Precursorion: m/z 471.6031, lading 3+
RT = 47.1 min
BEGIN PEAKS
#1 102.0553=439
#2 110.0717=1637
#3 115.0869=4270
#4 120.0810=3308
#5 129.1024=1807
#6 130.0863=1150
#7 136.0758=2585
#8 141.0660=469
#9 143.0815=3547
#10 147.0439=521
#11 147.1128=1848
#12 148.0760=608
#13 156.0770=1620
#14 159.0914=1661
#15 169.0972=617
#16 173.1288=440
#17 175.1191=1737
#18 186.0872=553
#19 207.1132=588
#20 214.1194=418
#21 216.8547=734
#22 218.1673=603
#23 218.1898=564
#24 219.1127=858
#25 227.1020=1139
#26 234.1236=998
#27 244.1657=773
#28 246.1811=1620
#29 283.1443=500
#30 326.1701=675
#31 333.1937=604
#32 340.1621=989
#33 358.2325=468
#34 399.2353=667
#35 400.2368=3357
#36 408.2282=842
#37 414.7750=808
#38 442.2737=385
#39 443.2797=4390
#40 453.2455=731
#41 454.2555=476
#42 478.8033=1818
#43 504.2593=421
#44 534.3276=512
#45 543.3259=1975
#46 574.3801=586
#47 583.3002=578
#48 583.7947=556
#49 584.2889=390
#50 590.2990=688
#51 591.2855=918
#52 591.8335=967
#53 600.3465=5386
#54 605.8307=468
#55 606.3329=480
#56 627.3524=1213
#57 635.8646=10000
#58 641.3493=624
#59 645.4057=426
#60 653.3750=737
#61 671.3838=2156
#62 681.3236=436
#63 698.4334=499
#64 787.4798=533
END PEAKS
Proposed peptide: AAANEQLTRAVLR - 0.99
Formula: C59H105N21O19
Calculated mass: 1411.7896 Da
Cleavages seen: 8 of 12
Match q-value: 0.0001
Protein match: MICOS complex subunit Mic19 (Chchd3, Q9CRB9)
Position in protein: 96-108
Protein's organism: Mus musculus
Neutral mass: 1411.787 Da
Stretches of unproven order: T8-L12
Marked peaks: 635.8646 (y11^2); 600.3465 (y10^2); 115.0869 (a2); 143.0815 (b2); 671.3838 (y12^2); 543.3259 (y9^2); 478.8033 (y8^2); 175.1191 (y1); 627.3524 (y11-NH3^2); 591.8335 (y10-NH3^2); 414.7750 (y7^2); 186.0872 (internal AN); 698.4334 (y6-NH3); 358.2325 (y6^2); 102.0553 (imm E); 681.3236 (b7-NH3); 214.1194 (b3)

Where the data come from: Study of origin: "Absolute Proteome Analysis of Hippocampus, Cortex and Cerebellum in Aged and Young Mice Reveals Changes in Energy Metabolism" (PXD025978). Species of origin: Mus musculus. Sample details: strain: C57BL/10J; extract: SDS lysate, MED FASP LysC and trypsin digest. Protease used: trypsin. The instrument was Q Exactive HF, and the fragmentation method was HCD.